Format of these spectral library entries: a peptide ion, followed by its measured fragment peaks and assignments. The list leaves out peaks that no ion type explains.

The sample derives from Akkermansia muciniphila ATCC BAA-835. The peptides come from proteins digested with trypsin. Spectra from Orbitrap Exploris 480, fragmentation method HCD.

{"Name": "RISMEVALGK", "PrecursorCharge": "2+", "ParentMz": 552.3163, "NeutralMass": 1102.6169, "mz_array": [101.11, 102.06, 104.05, 129.10, 130.09, 147.11, 185.13, 186.12, 187.11, 204.13, 309.16, 317.22, 358.69, 388.26, 394.21, 487.33, 488.26, 543.31, 543.81, 589.31, 617.31, 688.38, 699.36, 716.38, 759.42, 770.39, 787.41, 834.44, 872.50, 883.47, 900.50, 929.52, 957.52], "intensity_array": [21, 20, 21, 371, 132, 305, 19, 168, 40, 740, 25, 267, 68, 134, 74, 45, 29, 80, 157, 32, 398, 64, 25, 407, 197, 55, 1000, 34, 408, 31, 598, 67, 341], "ann": ["imm. K", "imm. E", "imm. M", "y1-H2O", "y1-NH3", "y1", "int. AL", "y2-H2O", "y2-NH3", "y2", "b5^2", "y3", "b6^2", "y4", "b7^2", "y5", "b4", "parent-H2O^2", "parent-NH3^2", "a5", "b5", "a6", "b6-NH3", "b6", "a7", "b7-NH3", "b7", "y8", "a8", "b8-NH3", "b8", "a9", "b9"]}
Probability correct: 0.99

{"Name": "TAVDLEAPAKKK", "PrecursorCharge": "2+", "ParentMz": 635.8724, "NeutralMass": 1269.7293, "mz_array": [129.10, 130.09, 145.10, 147.11, 173.09, 215.10, 257.20, 272.16, 275.21, 286.14, 297.19, 328.19, 368.23, 387.19, 403.30, 425.29, 442.78, 457.23, 482.26, 500.29, 540.82, 549.83, 571.40, 585.35, 629.31, 642.43, 771.47, 884.56, 981.57, 999.58, 1098.65, 1124.64], "intensity_array": [438, 93, 431, 299, 982, 76, 62, 154, 113, 50, 243, 48, 68, 312, 48, 81, 169, 43, 46, 206, 75, 574, 540, 138, 65, 515, 580, 462, 64, 1000, 348, 105], "ann": ["y1-H2O", "y1-NH3", "a2", "y1", "b2", "int. VD", "y2-H2O", "b3", "y2", "int. AVD", "int. PAK", "int. VDL", "int. APAK", "b4", "y3", "int. PAKK", "y8^2", "int. VDLE", "b5-H2O", "y9^2", "y10-H2O^2", "y10^2", "y5", "y11^2", "b6", "y6", "y7", "y8", "y9-H2O", "y9", "y10", "b11"]}
Probability correct: 0.99

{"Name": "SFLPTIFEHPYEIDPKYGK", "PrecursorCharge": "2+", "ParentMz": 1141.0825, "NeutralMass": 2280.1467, "mz_array": [129.10, 204.13, 207.11, 226.16, 235.11, 294.18, 312.19, 348.19, 367.20, 389.22, 495.29, 528.28, 588.30, 592.35, 641.37, 659.38, 707.37, 725.37, 820.46, 935.50, 958.98, 967.49, 967.99, 1024.04, 1044.55, 1072.55, 1132.58, 1209.62, 1346.68, 1475.73, 1622.80, 1689.83, 1934.00], "intensity_array": [94, 37, 131, 141, 243, 65, 38, 64, 244, 78, 38, 54, 62, 1000, 48, 43, 66, 79, 38, 39, 53, 266, 345, 46, 58, 129, 138, 263, 97, 53, 77, 199, 37], "ann": ["y1-H2O", "y2", "a2", "int. PK", "b2", "int. LPT-H2O", "int. LPT", "b3", "y3", "int. PKY", "y4", "b5-H2O", "int. PTIFE", "y5", "b6-H2O", "b6", "y6", "int. PTIFEH", "y7", "b8", "y16-NH3^2", "y16^2", "y16^2 iso1", "y17^2", "a9", "b9", "parent-NH3^2", "y10", "y11", "y12", "y13", "b14", "y16"]}
Probability correct: 0.99

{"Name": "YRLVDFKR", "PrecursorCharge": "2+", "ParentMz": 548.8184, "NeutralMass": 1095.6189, "mz_array": [112.09, 136.08, 175.12, 303.15, 320.17, 433.26, 450.28, 539.82, 540.30, 565.31, 647.35, 664.38, 777.46, 794.42, 922.51], "intensity_array": [101, 137, 797, 276, 123, 107, 802, 119, 923, 100, 1000, 140, 352, 92, 473], "ann": ["imm. R-NH3", "imm. Y", "y1", "b2-NH3", "b2", "b3", "y3", "parent-H2O^2", "parent-NH3^2", "y4", "b5", "y5", "y6", "b6", "b7"]}
Probability correct: 0.99